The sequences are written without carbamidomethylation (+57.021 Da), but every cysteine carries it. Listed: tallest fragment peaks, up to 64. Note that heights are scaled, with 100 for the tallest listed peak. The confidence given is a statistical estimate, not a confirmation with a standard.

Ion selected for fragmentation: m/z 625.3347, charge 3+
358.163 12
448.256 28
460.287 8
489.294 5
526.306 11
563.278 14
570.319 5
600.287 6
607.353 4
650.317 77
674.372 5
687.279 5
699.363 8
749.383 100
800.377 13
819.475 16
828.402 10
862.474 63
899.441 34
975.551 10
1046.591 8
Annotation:
  358.163 internal LDE
  448.256 y4
  563.278 y5
  570.319 b5
  650.317 y6
  699.363 b6
  749.383 y7
  828.402 b7
  862.474 y8
  899.441 b8
  975.551 y9
  1046.591 y10
Match: VLDELEEALLVSDFGPK
How sure: almost certain
Modified residues: none
Calculated monoisotopic mass: 1872.9721 Da
Error: +5.4 ppm
Explained intensity: 83%
Backbone bonds with an ion: 9 of 16
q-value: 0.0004
Observed mass: 1872.982 Da

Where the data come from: The sample originates from Arabidopsis thaliana. Conditions of this sample: strain: Col-0; time: 2.5 weeks growth; medium: soil, 16 hour photoperiod. Protein cleavage by trypsin. Measurements were performed with Q Exactive as the instrument.